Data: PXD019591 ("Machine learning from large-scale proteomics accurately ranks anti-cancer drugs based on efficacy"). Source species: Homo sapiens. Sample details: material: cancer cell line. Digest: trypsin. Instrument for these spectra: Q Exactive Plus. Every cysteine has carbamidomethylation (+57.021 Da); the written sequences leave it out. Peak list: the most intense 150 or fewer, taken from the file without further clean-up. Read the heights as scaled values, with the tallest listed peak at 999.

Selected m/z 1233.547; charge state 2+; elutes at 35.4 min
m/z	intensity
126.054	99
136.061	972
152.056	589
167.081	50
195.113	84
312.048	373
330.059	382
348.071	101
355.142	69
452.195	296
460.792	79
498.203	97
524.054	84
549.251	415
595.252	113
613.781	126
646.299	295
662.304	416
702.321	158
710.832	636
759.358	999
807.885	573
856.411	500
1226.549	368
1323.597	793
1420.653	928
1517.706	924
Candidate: MGPDCPPPPPPPPPNNNNNNNSK
ID confidence: 90%
Competing matches: none close
Modified residues: only the fixed ones; Calculated monoisotopic mass: 2465.0852 Da; Explained intensity: 65%; Backbone bonds with an ion: 6 of 22; Protein's organism: Homo sapiens; Observed mass: 2465.079 Da
Annotated peaks:
1226.549	y11
613.781	y11²⁺
1323.597	y12
662.304	y12²⁺
1420.653	y13
710.832	y13²⁺
1517.706	y14
759.358	y14²⁺
807.885	y15²⁺
856.411	y16²⁺
702.321	y13-NH3²⁺
195.113	int(PP)
355.142	int(CPP)
452.195	int(CPPP)